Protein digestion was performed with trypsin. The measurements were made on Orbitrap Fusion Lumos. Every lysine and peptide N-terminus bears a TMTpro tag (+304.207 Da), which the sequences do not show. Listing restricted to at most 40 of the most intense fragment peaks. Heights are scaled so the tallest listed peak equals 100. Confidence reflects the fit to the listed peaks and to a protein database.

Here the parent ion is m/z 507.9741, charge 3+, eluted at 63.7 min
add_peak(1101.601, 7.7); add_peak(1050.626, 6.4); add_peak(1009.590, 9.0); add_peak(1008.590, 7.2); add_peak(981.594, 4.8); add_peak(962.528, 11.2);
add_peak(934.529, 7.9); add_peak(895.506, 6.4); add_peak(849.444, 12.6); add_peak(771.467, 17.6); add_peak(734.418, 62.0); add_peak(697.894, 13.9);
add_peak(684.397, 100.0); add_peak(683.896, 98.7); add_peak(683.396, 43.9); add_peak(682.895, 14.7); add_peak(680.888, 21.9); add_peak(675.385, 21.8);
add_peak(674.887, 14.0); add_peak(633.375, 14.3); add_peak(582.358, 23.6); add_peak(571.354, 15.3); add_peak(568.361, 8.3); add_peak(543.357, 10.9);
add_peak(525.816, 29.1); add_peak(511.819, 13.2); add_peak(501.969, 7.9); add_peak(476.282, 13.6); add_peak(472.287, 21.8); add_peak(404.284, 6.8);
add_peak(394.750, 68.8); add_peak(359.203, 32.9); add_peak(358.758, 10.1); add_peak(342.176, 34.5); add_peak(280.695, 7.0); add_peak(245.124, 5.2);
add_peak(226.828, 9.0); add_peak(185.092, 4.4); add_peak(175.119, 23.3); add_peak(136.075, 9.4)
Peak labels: y1+ (175.119), y3+ (359.203), y4+ (472.287), y5+ (571.354), y6+ (734.418), y7+ (849.444), y8+ (962.528), b1+ (404.284), b2++ (280.695), b4++ (394.750), b5++ (476.282), b6+ (1050.626), b6++ (525.816), b7++ (582.358), y2-NH3+ (245.124), y3-NH3+ (342.176), y9-NH3+ (1101.601), b2-NH3+ (543.357), b4-NH3+ (771.467), b5-NH3+ (934.529), precursor-H2O+++ (501.969), int PS (185.092), immonium Y (136.075)
Proposed peptide: VRLDYVIPSR
Certainty: confident
PTMs: only the fixed ones; Chemical formula: C63[13C]7H117N17[15N]2O18; Error: +0.3 ppm; Explained intensity: 52%; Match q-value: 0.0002; Precursor neutral mass: 1520.900 Da